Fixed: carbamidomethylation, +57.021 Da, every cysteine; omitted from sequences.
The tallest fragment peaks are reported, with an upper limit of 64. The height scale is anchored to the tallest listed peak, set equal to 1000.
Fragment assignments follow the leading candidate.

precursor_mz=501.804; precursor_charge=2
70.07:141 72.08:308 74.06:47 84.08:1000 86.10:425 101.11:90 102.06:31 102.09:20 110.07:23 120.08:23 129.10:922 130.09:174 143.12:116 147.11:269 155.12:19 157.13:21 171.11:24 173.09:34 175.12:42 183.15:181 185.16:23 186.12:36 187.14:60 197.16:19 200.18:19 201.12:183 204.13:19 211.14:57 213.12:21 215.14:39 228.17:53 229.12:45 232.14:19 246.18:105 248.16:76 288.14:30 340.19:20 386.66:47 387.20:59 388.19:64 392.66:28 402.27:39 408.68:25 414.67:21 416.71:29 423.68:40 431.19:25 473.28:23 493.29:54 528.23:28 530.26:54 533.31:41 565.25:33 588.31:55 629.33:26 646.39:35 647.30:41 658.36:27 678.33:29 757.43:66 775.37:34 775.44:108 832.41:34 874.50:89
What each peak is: 72.08 imm V, 84.08 imm K-NH3, 86.10 imm L/I, 101.11 a1, 102.06 imm E, 129.10 y1-H2O, 130.09 y1-NH3, 147.11 y1, 200.18 a2, 211.14 b2-NH3, 228.17 b2, 246.18 y2, 288.14 internal MGV, 340.19 b3-NH3, 402.27 y4, 431.19 internal EIMG, 493.29 prec-NH3++, 533.31 y5, 646.39 y6, 658.36 b6, 757.43 b7, 775.44 y7, 874.50 y8
Sequences that fit:
1. KVEIMGVVK (0.99)
Modifications: none | Calculated monoisotopic mass: 1001.5943 Da | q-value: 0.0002

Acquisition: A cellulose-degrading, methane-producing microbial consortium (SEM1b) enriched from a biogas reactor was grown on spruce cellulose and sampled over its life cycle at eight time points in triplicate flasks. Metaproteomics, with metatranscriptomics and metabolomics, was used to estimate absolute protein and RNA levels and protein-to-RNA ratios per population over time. Experimental condition: organism: SEM1b microbial consortium (Ruminiclostridium thermocellum, Coprothermobacter proteolyticus, Methanothermobacter thermautotrophicus and others); material: cells from culture; medium: spruce cellulose medium; time: 13 h. Protein digestion was performed with trypsin. Acquisition: HCD on Q Exactive.